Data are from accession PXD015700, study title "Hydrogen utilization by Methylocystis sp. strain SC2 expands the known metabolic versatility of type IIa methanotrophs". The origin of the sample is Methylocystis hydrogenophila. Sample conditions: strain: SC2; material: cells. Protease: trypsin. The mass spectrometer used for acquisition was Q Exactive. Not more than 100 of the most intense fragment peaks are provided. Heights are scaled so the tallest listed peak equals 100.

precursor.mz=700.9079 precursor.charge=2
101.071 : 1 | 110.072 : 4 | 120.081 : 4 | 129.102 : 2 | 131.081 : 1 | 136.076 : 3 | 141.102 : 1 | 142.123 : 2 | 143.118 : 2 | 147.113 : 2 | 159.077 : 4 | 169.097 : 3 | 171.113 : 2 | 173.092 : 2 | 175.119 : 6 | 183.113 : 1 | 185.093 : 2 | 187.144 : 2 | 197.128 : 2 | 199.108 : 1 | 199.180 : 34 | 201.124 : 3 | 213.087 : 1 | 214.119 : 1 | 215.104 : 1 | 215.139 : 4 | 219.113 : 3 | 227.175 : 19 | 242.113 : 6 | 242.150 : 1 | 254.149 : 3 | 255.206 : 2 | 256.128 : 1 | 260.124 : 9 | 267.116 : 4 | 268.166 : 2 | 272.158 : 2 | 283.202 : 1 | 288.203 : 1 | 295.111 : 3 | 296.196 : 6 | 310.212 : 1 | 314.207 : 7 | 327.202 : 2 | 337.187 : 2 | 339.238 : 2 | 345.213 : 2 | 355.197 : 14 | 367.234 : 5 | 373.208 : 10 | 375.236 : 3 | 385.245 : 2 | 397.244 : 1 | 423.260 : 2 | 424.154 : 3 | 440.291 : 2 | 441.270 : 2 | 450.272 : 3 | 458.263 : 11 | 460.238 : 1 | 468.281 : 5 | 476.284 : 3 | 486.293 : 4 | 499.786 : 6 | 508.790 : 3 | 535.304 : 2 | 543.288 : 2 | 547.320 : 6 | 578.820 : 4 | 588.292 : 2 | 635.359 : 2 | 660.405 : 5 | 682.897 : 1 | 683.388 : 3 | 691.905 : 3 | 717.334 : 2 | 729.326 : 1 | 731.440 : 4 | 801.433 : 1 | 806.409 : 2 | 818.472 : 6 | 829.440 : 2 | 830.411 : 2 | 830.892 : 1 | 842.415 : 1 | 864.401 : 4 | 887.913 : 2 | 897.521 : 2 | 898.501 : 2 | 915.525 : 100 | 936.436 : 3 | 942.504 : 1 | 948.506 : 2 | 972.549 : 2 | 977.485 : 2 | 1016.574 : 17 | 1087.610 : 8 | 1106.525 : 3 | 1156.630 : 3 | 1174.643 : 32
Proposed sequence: LLSATPSALATSLR (0.99)
PTMs: none
Precursor error: -1.6 ppm
Intensity explained: 74%
Bond coverage: 12 of 13
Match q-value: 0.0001
Observed mass: 1399.801 Da
Order not shown by the fragments: none
Assigned peaks: 915.525 (y9), 199.180 (a2), 1174.643 (y12), 227.175 (b2), 1016.574 (y10), 458.263 (y9²⁺), 373.208 (int. LSAT), 260.124 (int. SAT), 1087.610 (y11), 314.207 (b3), 818.472 (y8), 547.320 (y5), 242.113 (int. SAT-H2O), 296.196 (b3-H2O), 499.786 (y10-H2O²⁺), 175.119 (y1), 468.281 (b5-H2O), 367.234 (b4-H2O), 660.405 (y6), 578.820 (y12-H2O²⁺), 159.077 (int. SA), 731.440 (y7), 486.293 (b5), 508.790 (y10²⁺), 1156.630 (y12-H2O), 201.124 (int. LS), 375.236 (y3), 254.149 (int. LSA-H2O), 691.905 (p-H2O²⁺), 476.284 (y4), 171.113 (int. TP-CO), 535.304 (y11-H2O²⁺), 272.158 (int. LSA), 898.501 (y9-NH3), 385.245 (b4), 897.521 (y9-H2O), 185.093 (int. PS), 173.092 (int. AT), 635.359 (y13-H2O²⁺), 131.081 (int. SA-CO), 199.108 (int. TP), 256.128 (int. PSA), 288.203 (y2), 183.113 (int. LS-H2O)